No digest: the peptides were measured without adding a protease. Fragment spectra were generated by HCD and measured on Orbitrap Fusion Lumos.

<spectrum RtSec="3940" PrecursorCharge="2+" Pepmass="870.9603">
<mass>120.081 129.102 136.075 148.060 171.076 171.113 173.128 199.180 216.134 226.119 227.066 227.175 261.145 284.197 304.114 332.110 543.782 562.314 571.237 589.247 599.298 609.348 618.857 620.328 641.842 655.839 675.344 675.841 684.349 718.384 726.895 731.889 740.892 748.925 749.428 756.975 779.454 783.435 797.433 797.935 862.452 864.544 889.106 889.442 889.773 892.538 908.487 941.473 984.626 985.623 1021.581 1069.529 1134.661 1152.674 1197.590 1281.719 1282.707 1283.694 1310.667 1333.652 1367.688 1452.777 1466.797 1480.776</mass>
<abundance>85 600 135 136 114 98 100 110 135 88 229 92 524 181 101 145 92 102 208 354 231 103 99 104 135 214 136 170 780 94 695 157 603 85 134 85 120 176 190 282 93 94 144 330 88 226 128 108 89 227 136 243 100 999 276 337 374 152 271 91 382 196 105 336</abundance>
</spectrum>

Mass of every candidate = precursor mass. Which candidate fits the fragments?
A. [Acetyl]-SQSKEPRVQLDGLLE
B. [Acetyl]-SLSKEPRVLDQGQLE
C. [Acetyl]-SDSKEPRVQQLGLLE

The peptide is [Acetyl]-SDSKEPRVQQLGLLE (C). Count of matched b and y ions: 9 for A, 6 for B and 18 for C.

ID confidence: 0.99
Annotation: 148.06 -> y1, 261.15 -> y2, 1152.67 -> y10, 1281.72 -> y11, 748.93 -> y13^2+, 332.11 -> b3, 589.25 -> b5, 941.47 -> b8, 1069.53 -> b9, 1197.59 -> b10, 599.30 -> b10^2+, 1310.67 -> b11, 655.84 -> b11^2+, 1367.69 -> b12, 684.35 -> b12^2+, 1480.78 -> b13, 740.89 -> b13^2+, 797.43 -> b14^2+, 1134.66 -> y10-H2O, 227.07 -> b2-H2O, 571.24 -> b5-H2O, 675.34 -> b12-H2O^2+, 675.84 -> b12-NH3^2+, 731.89 -> b13-H2O^2+, 304.11 -> a3, 1452.78 -> a13, 862.45 -> precursor-NH3^2+, 171.11 -> internal LG, 199.18 -> internal LL-CO, 216.13 -> internal SK, 227.18 -> internal LL, 284.20 -> internal LGL, 609.35 -> internal PRVQQ, 749.43 -> y13^2+ isotope, 797.94 -> b14^2+ isotope